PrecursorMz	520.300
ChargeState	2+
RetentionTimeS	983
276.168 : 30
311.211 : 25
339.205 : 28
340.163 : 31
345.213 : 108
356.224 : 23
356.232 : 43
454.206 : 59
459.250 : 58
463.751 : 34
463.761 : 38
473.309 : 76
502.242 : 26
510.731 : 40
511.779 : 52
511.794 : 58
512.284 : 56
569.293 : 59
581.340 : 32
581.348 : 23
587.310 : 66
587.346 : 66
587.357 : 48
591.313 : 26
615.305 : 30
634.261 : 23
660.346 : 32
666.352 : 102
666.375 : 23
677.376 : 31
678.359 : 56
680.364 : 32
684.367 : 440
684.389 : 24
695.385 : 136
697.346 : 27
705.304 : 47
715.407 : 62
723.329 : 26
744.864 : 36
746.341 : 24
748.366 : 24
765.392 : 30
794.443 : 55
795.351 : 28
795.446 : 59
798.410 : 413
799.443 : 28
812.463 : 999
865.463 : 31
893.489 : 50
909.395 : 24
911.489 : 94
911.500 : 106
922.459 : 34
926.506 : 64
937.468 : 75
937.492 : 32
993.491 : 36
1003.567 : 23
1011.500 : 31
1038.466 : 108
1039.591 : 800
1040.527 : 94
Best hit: KINPQNPTK
Confidence: 99%
Share of listed intensity explained: 50%; Precursor neutral mass: 1038.585 Da; Residues whose order the peaks leave open: P7-T8
Identified fragments:
y3	345.21
y4	459.25
y5	587.31
y6	684.37
y7	798.41
y8	911.50
b3	356.23
b5	581.34
b6	695.39
b8	893.49
y5-H2O	569.29
y6-H2O	666.35
b3-NH3	339.21
b6-H2O	677.38
b6-NH3	678.36
precursor-NH3++	511.78
precursor	1039.59
int NPQ	340.16
int NPQN	454.21
precursor-NH3++ iso1	512.28

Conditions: Organism: Chryseobacterium nematophagum. Proteins were digested with trypsin. Source instrument: timsTOF HT.